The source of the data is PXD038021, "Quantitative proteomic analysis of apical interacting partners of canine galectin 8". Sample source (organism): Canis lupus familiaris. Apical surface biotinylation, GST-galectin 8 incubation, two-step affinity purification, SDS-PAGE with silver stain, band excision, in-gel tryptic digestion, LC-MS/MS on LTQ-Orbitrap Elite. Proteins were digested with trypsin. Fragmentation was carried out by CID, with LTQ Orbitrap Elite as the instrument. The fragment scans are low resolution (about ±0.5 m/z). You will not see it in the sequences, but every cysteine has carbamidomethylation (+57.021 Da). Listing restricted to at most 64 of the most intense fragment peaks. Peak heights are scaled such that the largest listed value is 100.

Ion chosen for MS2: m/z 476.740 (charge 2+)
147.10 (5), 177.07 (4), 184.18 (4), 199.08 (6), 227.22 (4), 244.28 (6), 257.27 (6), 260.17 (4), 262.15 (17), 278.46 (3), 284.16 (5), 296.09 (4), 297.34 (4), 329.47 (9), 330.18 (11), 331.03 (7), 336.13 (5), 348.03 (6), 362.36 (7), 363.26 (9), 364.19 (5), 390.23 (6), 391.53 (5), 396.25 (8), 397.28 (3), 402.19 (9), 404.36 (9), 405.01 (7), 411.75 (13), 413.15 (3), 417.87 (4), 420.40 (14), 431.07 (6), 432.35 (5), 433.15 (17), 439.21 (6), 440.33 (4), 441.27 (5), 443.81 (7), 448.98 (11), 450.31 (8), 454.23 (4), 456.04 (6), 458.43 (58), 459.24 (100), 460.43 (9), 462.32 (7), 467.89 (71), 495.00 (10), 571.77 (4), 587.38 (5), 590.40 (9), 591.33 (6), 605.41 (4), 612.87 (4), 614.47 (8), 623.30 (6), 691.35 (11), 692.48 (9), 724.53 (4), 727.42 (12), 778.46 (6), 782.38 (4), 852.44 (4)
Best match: [Acetyl]-AFSELTSR
Confidence: near certain, 98%
Runners-up: none in contention
Elemental formula: C41H65N11O15 | Calculated mass: 951.4662 Da | Cleavages seen: 5 of 7 | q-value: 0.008 | Precursor neutral mass: 951.465 Da
Ion assignments:
y2 262.15
b3-H2O 330.18
y3 363.26
y7++ 420.40
b4-H2O 459.24
b4-H2O isotope 460.43
precursor-H2O++ 467.89
y5-H2O 587.38
b5 590.40
y5 605.41
b6 691.35
b7 778.46